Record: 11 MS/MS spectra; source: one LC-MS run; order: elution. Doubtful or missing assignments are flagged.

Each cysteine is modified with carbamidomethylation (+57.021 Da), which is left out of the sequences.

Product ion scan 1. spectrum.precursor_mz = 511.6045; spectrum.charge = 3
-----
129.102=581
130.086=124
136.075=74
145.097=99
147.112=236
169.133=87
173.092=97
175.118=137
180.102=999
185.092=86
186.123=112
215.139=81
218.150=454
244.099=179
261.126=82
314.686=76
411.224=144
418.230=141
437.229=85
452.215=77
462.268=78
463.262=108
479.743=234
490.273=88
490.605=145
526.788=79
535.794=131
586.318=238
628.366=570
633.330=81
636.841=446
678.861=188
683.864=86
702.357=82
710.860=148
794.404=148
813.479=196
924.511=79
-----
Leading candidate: LM(+15.99)TTEQGKPLAEAK (0.99)
Modifications: oxidation on M2; Chemical formula: C65H113N17O23S; Calculated monoisotopic mass: 1531.7916 Da
Interpreted peaks:
m/z 147.112: y1
m/z 218.150: y2
m/z 418.230: y4
m/z 628.366: y6
m/z 314.686: y6++
m/z 813.479: y8
m/z 535.794: y10++
m/z 586.318: y11++
m/z 636.841: y12++
m/z 261.126: b2
m/z 129.102: y1-H2O
m/z 130.086: y1-NH3
m/z 924.511: y9-NH3
m/z 462.268: y9-H2O++
m/z 526.788: y10-H2O++
m/z 490.273: precursor-CH4SO+++
m/z 186.123: int. GK
m/z 411.224: int. PLAE
m/z 490.605: precursor-CH4SO+++ isotope

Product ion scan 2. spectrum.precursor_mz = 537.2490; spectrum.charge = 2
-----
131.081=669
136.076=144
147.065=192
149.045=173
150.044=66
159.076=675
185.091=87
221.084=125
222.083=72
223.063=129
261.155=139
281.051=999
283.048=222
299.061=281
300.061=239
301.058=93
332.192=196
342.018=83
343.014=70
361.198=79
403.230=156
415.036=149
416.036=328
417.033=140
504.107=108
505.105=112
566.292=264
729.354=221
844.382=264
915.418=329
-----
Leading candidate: SAADYYAAGGK (0.99)
Modifications: none; Chemical formula: C47H68N12O17; Calculated monoisotopic mass: 1072.4825 Da
Interpreted peaks:
m/z 261.155: y3
m/z 332.192: y4
m/z 403.230: y5
m/z 566.292: y6
m/z 729.354: y7
m/z 844.382: y8
m/z 915.418: y9
m/z 159.076: b2
m/z 131.081: a2
m/z 136.076: immonium Y

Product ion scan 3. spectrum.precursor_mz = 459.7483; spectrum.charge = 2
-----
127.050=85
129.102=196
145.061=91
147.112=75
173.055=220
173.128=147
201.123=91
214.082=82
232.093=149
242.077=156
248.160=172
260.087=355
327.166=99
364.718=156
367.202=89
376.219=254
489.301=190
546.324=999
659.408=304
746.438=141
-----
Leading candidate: DGSLGLGATK (0.99)
Modifications: none; Chemical formula: C38H67N11O15; Calculated monoisotopic mass: 917.4818 Da
Interpreted peaks:
m/z 147.112: y1
m/z 248.160: y2
m/z 376.219: y4
m/z 489.301: y5
m/z 546.324: y6
m/z 659.408: y7
m/z 746.438: y8
m/z 173.055: b2
m/z 260.087: b3
m/z 129.102: y1-H2O
m/z 364.718: y8-H2O++
m/z 242.077: b3-H2O
m/z 145.061: a2
m/z 232.093: a3
m/z 173.128: int. SL-CO
m/z 201.123: int. SL

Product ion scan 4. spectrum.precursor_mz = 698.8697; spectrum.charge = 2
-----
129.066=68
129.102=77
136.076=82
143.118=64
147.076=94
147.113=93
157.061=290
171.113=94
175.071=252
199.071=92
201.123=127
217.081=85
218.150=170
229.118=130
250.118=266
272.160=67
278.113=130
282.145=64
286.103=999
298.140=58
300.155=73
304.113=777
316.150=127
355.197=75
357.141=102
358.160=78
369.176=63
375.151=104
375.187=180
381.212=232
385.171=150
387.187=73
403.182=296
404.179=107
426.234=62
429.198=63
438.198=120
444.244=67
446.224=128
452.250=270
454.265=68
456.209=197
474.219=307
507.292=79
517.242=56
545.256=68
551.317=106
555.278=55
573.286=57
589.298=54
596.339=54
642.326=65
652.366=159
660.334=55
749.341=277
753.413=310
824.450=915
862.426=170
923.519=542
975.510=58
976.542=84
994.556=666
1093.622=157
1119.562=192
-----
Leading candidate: SSEVAVATTVAYAK (0.99)
Modifications: none; Chemical formula: C61H101N15O22; Calculated monoisotopic mass: 1395.7246 Da
Interpreted peaks:
m/z 147.113: y1
m/z 218.150: y2
m/z 381.212: y3
m/z 452.250: y4
m/z 551.317: y5
m/z 652.366: y6
m/z 753.413: y7
m/z 824.450: y8
m/z 923.519: y9
m/z 994.556: y10
m/z 1093.622: y11
m/z 175.071: b2
m/z 304.113: b3
m/z 403.182: b4
m/z 474.219: b5
m/z 573.286: b6
m/z 129.102: y1-H2O
m/z 201.123: y2-NH3
m/z 976.542: y10-H2O
m/z 157.061: b2-H2O
m/z 286.103: b3-H2O
m/z 385.171: b4-H2O
m/z 456.209: b5-H2O
m/z 555.278: b6-H2O
m/z 147.076: a2
m/z 375.187: a4
m/z 446.224: a5
m/z 143.118: int. VA-CO
m/z 171.113: int. VA
m/z 199.071: int. SE-H2O
m/z 217.081: int. SE
m/z 229.118: int. EV
m/z 272.160: int. VAT
m/z 282.145: int. EVA-H2O
m/z 298.140: int. SEV-H2O
m/z 300.155: int. EVA
m/z 316.150: int. SEV
m/z 387.187: int. SEVA
m/z 136.076: immonium Y

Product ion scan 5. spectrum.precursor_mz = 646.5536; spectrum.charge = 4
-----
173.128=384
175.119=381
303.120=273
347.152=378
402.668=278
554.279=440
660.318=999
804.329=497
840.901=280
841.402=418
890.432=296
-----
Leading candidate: DREGM(+15.99)AQVVFDPDRAETFAAADR (0.90)
Modifications: oxidation on M5; Chemical formula: C108H167N33O39S; Calculated monoisotopic mass: 2582.1820 Da
Interpreted peaks:
m/z 175.119: y1
m/z 554.279: y10++
m/z 660.318: y12++
m/z 840.901: y15++
m/z 890.432: y16++
m/z 303.120: b5++
m/z 804.329: b7
m/z 402.668: b7++
m/z 841.402: y15++ isotope

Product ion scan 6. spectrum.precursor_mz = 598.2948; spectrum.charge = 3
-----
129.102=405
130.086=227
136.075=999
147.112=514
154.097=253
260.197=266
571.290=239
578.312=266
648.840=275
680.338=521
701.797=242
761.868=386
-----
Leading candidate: QAAYGM(+15.99)GTTHWEAILK (0.90)
Modifications: oxidation on M6; Chemical formula: C80H121N21O24S; Calculated monoisotopic mass: 1791.8614 Da
Interpreted peaks:
m/z 147.112: y1
m/z 260.197: y2
m/z 578.312: y10++
m/z 680.338: y12++
m/z 761.868: y13++
m/z 129.102: y1-H2O
m/z 130.086: y1-NH3
m/z 701.797: b13-H2O++
m/z 136.075: immonium Y

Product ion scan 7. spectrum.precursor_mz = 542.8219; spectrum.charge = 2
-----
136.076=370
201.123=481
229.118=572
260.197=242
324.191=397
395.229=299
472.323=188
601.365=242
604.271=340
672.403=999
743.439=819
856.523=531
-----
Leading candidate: EVLAAELIAR (0.99)
Modifications: none; Chemical formula: C48H85N13O15; Calculated monoisotopic mass: 1083.6288 Da
Interpreted peaks:
m/z 472.323: y4
m/z 601.365: y5
m/z 672.403: y6
m/z 743.439: y7
m/z 856.523: y8
m/z 229.118: b2
m/z 324.191: b3-H2O
m/z 395.229: b4-H2O
m/z 201.123: a2

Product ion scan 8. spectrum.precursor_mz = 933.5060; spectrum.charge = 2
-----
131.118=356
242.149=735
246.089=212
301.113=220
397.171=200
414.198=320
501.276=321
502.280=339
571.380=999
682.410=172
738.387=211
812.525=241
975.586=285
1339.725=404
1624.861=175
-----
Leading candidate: LQGDLGSGYYIQPTLLK (0.90)
Modifications: none; Chemical formula: C86H136N20O26; Calculated monoisotopic mass: 1864.9935 Da
Interpreted peaks:
m/z 571.380: y5
m/z 812.525: y7
m/z 975.586: y8
m/z 1339.725: y12
m/z 1624.861: y15
m/z 242.149: b2
m/z 414.198: b4
m/z 682.410: y6-NH3
m/z 397.171: b4-NH3
m/z 301.113: int. QGD

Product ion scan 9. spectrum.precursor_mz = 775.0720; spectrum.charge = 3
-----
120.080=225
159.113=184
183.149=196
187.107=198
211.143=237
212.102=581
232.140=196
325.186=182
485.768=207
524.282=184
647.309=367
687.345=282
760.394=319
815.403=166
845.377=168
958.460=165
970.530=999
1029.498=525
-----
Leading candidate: TEVHYGSALAPNLPILVSNDGR (0.90)
Modifications: none; Chemical formula: C102H163N29O33; Calculated monoisotopic mass: 2322.1968 Da
Interpreted peaks:
m/z 232.140: y2
m/z 647.309: y6
m/z 760.394: y7
m/z 970.530: y9
m/z 485.768: y9++
m/z 845.377: b8
m/z 958.460: b9
m/z 1029.498: b10
m/z 159.113: int. VS-CO
m/z 183.149: int. LP-CO
m/z 187.107: int. VS
m/z 211.143: int. LP
m/z 212.102: int. PN
m/z 325.186: int. PNL

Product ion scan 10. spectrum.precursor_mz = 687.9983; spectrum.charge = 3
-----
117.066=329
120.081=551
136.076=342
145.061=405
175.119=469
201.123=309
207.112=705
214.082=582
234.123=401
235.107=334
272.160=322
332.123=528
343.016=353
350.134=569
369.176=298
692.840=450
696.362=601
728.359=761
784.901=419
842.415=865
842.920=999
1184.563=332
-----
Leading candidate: GSSFDIASIYELDKVM(+15.99)DR (0.90)
Modifications: oxidation on M16; Chemical formula: C89H140N22O32S; Calculated monoisotopic mass: 2060.9725 Da
Interpreted peaks:
m/z 175.119: y1
m/z 1184.563: y9
m/z 692.840: y11++
m/z 728.359: y12++
m/z 784.901: y13++
m/z 842.415: y14++
m/z 145.061: b2
m/z 696.362: y12-CH4SO++
m/z 214.082: b3-H2O
m/z 117.066: a2
m/z 201.123: int. SI
m/z 207.112: int. SF-CO
m/z 235.107: int. SF
m/z 272.160: int. IAS
m/z 332.123: int. SFD-H2O
m/z 350.134: int. SFD
m/z 120.081: immonium F
m/z 136.076: immonium Y
m/z 842.920: y14++ isotope

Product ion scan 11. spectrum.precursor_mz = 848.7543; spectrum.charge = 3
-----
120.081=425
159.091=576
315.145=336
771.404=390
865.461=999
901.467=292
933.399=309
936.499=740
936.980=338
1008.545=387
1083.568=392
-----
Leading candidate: ASWQEAASSSLTELFAPQIHQSR (0.60)
Interpreted peaks:
m/z 865.461: y7
m/z 936.499: y8
m/z 1083.568: y9
m/z 315.145: int. WQ
m/z 120.081: immonium F
m/z 159.091: immonium W

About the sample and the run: Digested with trypsin. Measurements were performed with Orbitrap Astral as the instrument.